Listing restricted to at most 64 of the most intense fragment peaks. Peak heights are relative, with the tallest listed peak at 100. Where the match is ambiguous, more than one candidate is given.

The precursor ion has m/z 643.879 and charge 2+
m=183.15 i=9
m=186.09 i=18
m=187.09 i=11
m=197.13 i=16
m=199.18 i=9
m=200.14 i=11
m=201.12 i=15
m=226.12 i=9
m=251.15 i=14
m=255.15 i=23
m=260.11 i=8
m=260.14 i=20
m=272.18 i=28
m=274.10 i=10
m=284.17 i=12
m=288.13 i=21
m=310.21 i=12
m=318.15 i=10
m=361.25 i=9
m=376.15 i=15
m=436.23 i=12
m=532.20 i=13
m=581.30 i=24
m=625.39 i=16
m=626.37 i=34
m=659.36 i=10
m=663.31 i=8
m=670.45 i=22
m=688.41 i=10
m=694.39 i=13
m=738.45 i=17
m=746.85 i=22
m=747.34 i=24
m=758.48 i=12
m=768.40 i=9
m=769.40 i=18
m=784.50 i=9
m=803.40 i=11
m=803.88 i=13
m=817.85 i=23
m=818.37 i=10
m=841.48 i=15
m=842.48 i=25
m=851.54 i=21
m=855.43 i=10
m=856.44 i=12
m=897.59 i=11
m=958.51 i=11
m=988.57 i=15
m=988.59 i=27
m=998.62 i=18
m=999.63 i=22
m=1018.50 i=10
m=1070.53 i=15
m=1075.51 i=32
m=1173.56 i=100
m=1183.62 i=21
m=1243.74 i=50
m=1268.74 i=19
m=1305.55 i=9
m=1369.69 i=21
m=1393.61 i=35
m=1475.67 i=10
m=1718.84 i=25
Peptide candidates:
  (carb)-AALHLYTITLK 0.40
Precursor neutral mass: 1285.743 Da
Fragment ions: 186.09 b_2, 361.25 y_3, 436.23 b_4, 738.45 y_6, 851.54 y_7, 988.59 y_8

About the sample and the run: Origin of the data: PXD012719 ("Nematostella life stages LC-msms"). The sample was taken from Nematostella vectensis. Digestion of the proteins employed trypsin. Mass spectrometer used: Q Exactive. Fragment m/z values are singly charged equivalents where a charge could be assigned, and as recorded otherwise.